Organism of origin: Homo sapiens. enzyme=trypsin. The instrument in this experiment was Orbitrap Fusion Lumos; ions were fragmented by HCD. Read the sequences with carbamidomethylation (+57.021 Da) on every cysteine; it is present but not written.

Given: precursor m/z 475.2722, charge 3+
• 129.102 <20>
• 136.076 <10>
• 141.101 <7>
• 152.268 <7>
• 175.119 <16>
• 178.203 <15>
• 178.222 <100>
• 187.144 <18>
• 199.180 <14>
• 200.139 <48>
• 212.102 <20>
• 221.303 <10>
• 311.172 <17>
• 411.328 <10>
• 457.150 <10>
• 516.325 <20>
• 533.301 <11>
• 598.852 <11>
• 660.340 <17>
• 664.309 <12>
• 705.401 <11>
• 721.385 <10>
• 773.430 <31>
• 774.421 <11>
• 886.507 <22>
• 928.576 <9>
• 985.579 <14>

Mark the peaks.
y1 175.119, y4 660.340, y5 773.430, y6 886.507, y7 985.579, y9++ 598.852, a2 200.139, int. PNV 311.172

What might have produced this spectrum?
NLPNVIINEK[GG]R (almost certain)